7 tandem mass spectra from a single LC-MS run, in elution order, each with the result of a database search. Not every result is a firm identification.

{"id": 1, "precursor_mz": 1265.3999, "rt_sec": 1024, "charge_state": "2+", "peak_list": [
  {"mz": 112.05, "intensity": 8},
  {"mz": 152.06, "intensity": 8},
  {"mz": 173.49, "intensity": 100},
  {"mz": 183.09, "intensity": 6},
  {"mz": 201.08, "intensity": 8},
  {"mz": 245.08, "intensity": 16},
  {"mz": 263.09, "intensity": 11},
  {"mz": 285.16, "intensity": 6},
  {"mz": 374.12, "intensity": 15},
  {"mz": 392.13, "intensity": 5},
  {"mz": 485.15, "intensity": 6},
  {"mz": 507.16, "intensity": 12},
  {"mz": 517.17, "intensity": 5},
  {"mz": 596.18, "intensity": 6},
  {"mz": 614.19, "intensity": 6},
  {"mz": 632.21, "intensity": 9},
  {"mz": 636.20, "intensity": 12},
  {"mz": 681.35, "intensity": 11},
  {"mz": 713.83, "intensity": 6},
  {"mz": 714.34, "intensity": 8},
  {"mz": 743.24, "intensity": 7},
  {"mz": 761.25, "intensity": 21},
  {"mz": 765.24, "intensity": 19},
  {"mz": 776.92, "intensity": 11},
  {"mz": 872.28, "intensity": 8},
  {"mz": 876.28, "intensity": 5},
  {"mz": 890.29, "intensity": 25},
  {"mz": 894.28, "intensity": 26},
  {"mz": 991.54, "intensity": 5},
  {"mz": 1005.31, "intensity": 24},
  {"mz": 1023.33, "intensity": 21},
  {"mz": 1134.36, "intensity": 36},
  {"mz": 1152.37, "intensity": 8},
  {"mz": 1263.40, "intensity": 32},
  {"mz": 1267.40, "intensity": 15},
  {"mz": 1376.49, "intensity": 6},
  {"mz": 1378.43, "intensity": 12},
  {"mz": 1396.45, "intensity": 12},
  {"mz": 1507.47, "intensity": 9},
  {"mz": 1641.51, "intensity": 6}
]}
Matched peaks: 263.09 (y2 +ED), 392.13 (y3 +E), 507.16 (y4 +D), 636.20 (y5 +E), 765.24 (y6 +E), 894.28 (y7 +E), 1023.33 (y8 +E), 1152.37 (y9 +E), 1267.40 (y10 +D), 1396.45 (y11 +E), 517.17 (b4), 632.21 (b5 +D), 761.25 (b6 +E), 890.29 (b7 +E), 1005.31 (b8 +D), 1134.36 (b9 +E), 1263.40 (b10 +E), 1378.43 (b11 +D), 1507.47 (b12 +E), 245.08 (y2-H2O), 374.12 (y3-H2O), 876.28 (y7-H2O), 614.19 (b5-H2O), 743.24 (b6-H2O), 872.28 (b7-H2O)
Match: EEEEDEEDEEDEEEEEDEED (confidence 0.99)

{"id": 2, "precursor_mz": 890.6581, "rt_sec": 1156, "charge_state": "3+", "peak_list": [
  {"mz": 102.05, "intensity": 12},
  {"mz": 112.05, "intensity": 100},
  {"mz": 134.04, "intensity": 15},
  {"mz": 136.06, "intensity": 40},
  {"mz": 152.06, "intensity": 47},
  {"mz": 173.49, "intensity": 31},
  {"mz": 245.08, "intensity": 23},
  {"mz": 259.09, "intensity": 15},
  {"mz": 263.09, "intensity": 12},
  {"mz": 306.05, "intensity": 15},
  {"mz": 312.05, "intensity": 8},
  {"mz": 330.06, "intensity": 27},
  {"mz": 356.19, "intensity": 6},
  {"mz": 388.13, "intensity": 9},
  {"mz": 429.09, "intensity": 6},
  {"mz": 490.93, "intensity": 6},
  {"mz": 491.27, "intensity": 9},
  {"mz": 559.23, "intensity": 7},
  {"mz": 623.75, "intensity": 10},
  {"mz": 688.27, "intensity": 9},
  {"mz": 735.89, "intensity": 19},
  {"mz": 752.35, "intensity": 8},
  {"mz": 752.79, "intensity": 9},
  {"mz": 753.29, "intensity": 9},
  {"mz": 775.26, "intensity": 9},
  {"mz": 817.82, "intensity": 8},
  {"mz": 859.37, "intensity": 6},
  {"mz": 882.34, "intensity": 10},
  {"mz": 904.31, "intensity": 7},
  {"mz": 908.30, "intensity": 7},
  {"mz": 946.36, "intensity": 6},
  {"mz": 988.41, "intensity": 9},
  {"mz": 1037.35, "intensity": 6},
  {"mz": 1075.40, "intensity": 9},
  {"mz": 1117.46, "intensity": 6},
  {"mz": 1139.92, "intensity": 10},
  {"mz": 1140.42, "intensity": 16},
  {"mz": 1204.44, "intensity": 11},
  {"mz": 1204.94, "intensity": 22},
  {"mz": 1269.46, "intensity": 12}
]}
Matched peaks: 134.04 (y1 +D), 263.09 (y2 +E), 908.30 (y7), 1037.35 (y8 +E), 859.37 (b7), 988.41 (b8 +E), 1117.46 (b9 +E), 559.23 (b9 2+), 623.75 (b10 2+ +E), 688.27 (b11 2+ +E), 752.79 (b12 2+ +E), 946.36 (b15 2+ +EEE), 1075.40 (b17 2+ +EE), 1139.92 (b18 2+ +E), 1204.44 (b19 2+ +E), 245.08 (y2-H2O), 388.13 (internal-EEE), 102.05 (imm. E), 753.29 (b12 2+ isotope), 1140.42 (b18 2+ isotope), 1204.94 (b19 2+ isotope)
Match: KVEEEDEEEEEEEEEEEEEED (confidence 0.99)

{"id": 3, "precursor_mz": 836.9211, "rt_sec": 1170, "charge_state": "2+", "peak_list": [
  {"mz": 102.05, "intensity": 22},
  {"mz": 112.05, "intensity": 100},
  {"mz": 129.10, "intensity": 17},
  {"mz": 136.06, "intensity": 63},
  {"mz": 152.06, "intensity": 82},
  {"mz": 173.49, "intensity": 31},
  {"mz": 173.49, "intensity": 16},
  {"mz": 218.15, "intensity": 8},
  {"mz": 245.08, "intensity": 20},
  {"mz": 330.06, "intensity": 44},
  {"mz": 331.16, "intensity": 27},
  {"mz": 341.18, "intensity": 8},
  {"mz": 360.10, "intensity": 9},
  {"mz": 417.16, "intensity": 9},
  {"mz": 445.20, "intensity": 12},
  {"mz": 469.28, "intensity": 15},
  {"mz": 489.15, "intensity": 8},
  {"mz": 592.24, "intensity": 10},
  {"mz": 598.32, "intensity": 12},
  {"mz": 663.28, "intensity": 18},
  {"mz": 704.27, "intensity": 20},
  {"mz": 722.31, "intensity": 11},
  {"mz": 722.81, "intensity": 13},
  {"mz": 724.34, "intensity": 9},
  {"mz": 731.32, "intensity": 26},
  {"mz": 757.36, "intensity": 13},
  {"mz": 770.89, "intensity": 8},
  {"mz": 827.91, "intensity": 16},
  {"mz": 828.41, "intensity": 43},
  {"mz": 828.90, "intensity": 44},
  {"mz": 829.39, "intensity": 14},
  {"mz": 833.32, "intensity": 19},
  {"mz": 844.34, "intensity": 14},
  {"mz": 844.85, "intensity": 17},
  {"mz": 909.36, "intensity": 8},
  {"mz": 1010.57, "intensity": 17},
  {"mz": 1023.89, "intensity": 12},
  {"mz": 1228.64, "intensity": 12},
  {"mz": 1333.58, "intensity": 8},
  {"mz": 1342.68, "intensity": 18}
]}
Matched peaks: 331.16 (y3 +PTN), 445.20 (y4 +N), 592.24 (y5 +M[Oxidation]), 663.28 (y6 +A), 1010.57 (b10), 1228.64 (b12 +AM[Oxidation]), 1342.68 (b13 +N), 770.89 (b15 2+ +PT), 827.91 (precursor-H2O 2+), 828.41 (precursor-NH3 2+)
Match: LIGDAAKNQVAM[Oxidation]NPTN (confidence 0.85)

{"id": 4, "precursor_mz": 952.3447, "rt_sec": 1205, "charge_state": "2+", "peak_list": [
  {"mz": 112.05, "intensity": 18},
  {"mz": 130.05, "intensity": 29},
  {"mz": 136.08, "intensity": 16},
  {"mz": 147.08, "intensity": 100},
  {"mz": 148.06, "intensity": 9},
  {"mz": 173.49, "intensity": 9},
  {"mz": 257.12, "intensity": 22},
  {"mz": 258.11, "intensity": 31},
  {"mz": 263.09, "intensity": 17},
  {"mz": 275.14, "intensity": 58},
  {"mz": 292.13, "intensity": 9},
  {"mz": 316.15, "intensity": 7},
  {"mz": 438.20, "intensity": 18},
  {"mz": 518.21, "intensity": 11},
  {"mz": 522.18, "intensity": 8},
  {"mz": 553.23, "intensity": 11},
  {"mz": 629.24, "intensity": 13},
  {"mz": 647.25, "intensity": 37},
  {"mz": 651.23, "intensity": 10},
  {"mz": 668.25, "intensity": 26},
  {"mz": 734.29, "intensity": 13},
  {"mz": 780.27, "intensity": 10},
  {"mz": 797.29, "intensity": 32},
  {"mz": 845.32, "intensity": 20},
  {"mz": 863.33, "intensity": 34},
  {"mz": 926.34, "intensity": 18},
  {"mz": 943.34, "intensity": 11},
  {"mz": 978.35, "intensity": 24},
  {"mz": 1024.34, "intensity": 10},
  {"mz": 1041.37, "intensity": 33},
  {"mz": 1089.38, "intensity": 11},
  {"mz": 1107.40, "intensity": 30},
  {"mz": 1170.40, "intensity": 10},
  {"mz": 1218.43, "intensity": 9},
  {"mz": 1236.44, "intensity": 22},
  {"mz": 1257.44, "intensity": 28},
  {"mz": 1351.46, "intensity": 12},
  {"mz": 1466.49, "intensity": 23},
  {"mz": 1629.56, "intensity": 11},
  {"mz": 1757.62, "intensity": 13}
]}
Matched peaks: 147.08 (y1 +Q), 275.14 (y2 +Q), 438.20 (y3 +Y), 553.23 (y4 +D), 668.25 (y5 +D), 797.29 (y6 +E), 926.34 (y7 +E), 1041.37 (y8 +D), 1170.40 (y9 +E), 1257.44 (y10 +S), 316.15 (b3 +SLD), 518.21 (b5 +SD), 647.25 (b6 +E), 734.29 (b7 +S), 863.33 (b8 +E), 978.35 (b9 +D), 1107.40 (b10 +E), 1236.44 (b11 +E), 1351.46 (b12 +D), 1466.49 (b13 +D), 1629.56 (b14 +Y), 1757.62 (b15 +Q), 130.05 (y1-NH3), 257.12 (y2-H2O), 258.11 (y2-NH3), 651.23 (y5-NH3), 780.27 (y6-NH3), 1024.34 (y8-NH3), 629.24 (b6-H2O), 845.32 (b8-H2O), 1089.38 (b10-H2O), 1218.43 (b11-H2O), 943.34 (precursor-H2O 2+), 292.13 (internal-YQ), 522.18 (internal-DDYQ), 136.08 (imm. Y)
Match: SLDSDESEDEEDDYQQ (confidence 0.99)

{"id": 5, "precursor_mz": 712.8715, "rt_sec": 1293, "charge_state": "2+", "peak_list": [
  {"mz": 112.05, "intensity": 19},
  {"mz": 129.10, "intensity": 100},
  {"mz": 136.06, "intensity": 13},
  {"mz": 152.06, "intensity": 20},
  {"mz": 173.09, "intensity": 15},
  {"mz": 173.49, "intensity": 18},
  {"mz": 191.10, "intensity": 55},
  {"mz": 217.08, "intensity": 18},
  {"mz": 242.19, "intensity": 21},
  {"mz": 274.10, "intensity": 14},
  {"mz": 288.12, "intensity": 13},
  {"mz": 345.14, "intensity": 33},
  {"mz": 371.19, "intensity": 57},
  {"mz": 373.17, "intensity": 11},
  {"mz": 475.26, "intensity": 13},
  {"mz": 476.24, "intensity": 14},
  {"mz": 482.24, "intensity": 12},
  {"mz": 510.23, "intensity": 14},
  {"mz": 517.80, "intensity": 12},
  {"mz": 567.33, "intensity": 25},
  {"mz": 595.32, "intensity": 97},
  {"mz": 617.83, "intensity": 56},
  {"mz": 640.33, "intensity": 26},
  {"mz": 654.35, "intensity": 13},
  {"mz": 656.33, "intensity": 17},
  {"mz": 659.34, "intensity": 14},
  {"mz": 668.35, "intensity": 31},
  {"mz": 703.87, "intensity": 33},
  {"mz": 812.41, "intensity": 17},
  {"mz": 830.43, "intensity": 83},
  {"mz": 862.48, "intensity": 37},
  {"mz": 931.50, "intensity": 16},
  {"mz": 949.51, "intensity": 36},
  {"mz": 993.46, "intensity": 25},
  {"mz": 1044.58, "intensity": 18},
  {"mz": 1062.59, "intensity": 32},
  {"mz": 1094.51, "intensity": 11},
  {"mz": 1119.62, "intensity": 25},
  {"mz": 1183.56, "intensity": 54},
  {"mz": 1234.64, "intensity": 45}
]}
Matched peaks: 191.10 (y2 +TA), 476.24 (y5 +IGD), 830.43 (y9), 1183.56 (y12 +SEH), 656.33 (y13 2+ +K), 242.19 (b2 +IK), 595.32 (b5 +SEH), 862.48 (b8 +PGL), 949.51 (b9 +S), 475.26 (b9 2+), 1062.59 (b10 +I), 1119.62 (b11 +G), 1234.64 (b12 +D), 617.83 (b12 2+), 668.35 (b13 2+ +T), 173.09 (y2-H2O), 288.12 (y3-H2O), 345.14 (y4-H2O), 812.41 (y9-H2O), 931.50 (b9-H2O), 1044.58 (b10-H2O), 659.34 (b13-H2O 2+), 567.33 (a5), 703.87 (precursor-H2O 2+), 217.08 (internal-SE), 274.10 (internal-GDT), 373.17 (internal-SIGD), 482.24 (internal-KSEH)
Match: IKSEHPGLSIGDTA (confidence 0.99)

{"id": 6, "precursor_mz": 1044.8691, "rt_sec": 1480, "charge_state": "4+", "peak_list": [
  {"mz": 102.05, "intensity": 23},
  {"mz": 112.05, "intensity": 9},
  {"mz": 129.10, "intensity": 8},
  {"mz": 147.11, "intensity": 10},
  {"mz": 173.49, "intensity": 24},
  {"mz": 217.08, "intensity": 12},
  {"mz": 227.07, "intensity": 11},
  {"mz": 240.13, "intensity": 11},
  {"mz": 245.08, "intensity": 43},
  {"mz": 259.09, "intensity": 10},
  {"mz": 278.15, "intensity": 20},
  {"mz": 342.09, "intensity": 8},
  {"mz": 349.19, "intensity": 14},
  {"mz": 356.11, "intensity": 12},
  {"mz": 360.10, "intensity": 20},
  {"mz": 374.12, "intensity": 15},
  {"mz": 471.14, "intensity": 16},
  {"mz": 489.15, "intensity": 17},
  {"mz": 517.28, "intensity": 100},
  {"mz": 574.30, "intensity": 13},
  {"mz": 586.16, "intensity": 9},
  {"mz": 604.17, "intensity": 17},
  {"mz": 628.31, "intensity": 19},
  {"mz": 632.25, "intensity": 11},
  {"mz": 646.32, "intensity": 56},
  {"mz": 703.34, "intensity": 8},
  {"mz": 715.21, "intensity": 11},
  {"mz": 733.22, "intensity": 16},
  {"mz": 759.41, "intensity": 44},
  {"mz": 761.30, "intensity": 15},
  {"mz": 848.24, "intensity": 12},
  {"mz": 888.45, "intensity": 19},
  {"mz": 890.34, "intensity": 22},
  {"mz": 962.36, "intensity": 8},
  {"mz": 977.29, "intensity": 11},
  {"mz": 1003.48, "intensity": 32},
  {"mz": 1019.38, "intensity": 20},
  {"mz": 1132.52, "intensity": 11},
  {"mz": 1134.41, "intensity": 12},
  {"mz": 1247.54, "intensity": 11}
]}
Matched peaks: 147.11 (y1 +K), 278.15 (y2 +M), 349.19 (y3 +A), 517.28 (y5 +PA), 646.32 (y6 +E), 759.41 (y7 +I), 888.45 (y8 +E), 1003.48 (y9 +D), 1132.52 (y10 +E), 1247.54 (y11 +D), 632.25 (b5), 761.30 (b6 +E), 890.34 (b7 +E), 1019.38 (b8 +E), 1134.41 (b9 +D), 129.10 (y1-H2O), 628.31 (y6-H2O), 217.08 (internal-SE), 227.07 (internal-ED-H2O), 240.13 (internal-PAA), 245.08 (internal-ED), 259.09 (internal-EE), 342.09 (internal-EDD-H2O), 356.11 (internal-DEE-H2O), 360.10 (internal-EDD), 374.12 (internal-DEE), 489.15 (internal-EEDD), 102.05 (imm. E)
Match: [Carbamidomethyl]-KEDSDEEEDDDSEEDEEDDEDEDEDEDEIEPAAMK (confidence 0.30)

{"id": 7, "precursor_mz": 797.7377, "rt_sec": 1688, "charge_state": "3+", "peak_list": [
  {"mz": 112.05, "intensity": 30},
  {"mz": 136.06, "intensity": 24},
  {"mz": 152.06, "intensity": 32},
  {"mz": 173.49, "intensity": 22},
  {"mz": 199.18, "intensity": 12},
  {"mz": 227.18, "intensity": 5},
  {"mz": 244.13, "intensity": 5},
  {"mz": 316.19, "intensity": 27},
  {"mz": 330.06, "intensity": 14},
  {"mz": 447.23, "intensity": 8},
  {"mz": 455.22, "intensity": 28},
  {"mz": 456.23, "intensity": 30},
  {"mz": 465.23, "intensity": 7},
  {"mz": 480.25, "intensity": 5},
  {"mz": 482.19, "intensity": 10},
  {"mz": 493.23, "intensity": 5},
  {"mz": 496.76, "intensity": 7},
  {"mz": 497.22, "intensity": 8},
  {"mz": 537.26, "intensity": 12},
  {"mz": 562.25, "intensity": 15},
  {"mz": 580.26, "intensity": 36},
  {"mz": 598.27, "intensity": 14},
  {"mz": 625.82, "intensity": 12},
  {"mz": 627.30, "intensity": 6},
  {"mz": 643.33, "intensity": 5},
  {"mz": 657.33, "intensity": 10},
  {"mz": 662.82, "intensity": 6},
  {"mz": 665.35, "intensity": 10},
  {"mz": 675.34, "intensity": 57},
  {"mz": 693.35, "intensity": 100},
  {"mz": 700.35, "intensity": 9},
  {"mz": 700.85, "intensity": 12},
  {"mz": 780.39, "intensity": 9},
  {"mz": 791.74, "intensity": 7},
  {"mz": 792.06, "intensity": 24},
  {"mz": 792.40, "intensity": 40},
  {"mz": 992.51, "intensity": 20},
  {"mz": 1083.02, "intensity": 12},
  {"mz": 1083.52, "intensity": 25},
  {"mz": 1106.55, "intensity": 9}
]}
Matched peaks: 480.25 (y4), 992.51 (y9), 496.76 (y9 2+), 1106.55 (y10 +N), 627.30 (y11 2+ +M[Oxidation]), 662.82 (y12 2+ +A), 1083.02 (y20 2+), 227.18 (b2 +LI), 643.33 (b12 2+), 700.35 (b13 2+ +N), 199.18 (a2), 791.74 (precursor-H2O 3+), 792.06 (precursor-NH3 3+), 700.85 (b13 2+ isotope), 792.40 (precursor-NH3 3+ isotope), 1083.52 (y20 2+ isotope)
Match: LIGDAAK[Carbamidomethyl]NQVAM[Oxidation]NPTNTVFDAK (confidence 0.35)

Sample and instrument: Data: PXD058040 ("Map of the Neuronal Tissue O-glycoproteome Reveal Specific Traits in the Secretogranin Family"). The specimen is from Homo sapiens. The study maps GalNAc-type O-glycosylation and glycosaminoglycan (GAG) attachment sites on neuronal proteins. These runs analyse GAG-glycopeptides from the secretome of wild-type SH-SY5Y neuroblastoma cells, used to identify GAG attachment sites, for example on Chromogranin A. Serum-free conditioned medium was reduced, alkylated and trypsin-digested. GAG-glycopeptides were enriched by SAX, desalted, and depolymerised with chondroitinase ABC and/or heparinase II/III. Samples were run by nanoLC C18 on an Orbitrap Fusion in positive mode with stepped-energy HCD (20–40%). The sample: strain: SH-SY5Y; material: conditioned culture medium (secretome); genotype: wild type; medium: serum-free RPMI. Proteolytic enzyme: trypsin. The spectra come from Orbitrap Fusion, and fragmentation was by HCD.